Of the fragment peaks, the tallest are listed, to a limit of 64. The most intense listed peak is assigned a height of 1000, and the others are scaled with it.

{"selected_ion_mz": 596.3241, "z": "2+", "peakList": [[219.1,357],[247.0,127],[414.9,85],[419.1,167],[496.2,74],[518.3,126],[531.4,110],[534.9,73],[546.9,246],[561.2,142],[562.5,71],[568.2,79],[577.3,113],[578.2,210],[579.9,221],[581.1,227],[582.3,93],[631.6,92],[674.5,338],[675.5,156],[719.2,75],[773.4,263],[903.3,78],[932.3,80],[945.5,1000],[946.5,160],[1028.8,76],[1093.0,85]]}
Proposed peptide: VFGDVLDWLK
Certainty: 99%
Runners-up: none found
Modifications: none
Theoretical neutral mass: 1190.6336 Da
Bond coverage: 6 of 9
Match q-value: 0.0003
Protein: Os01g0317800 protein (Os01g0317800, A0A8J8XTE1)
Location: 305-314
Neutral mass: 1190.634 Da
Order taken from the database: G3-D4, D7-W8, L9-K10
Peak labels: 561.2 is y4, 674.5 is y5 +L, 773.4 is y6 +V, 945.5 is y8 +GD, 546.9 is y9(2+) +F, 247.0 is b2 +VF, 419.1 is b4 +GD, 518.3 is b5 +V, 932.3 is b8 +LDW, 219.1 is a2, 675.5 is y5 M+1, 946.5 is y8 M+1

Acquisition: Sample from Oryza sativa. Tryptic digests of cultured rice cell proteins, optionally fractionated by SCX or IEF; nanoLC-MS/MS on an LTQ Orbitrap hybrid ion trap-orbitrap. Sample conditions: material: undifferentiated cultured cells; extract: tryptic digest. Proteins were digested with trypsin. Acquisition instrument: LTQ Orbitrap. The fragment scans are low resolution (about ±0.5 m/z).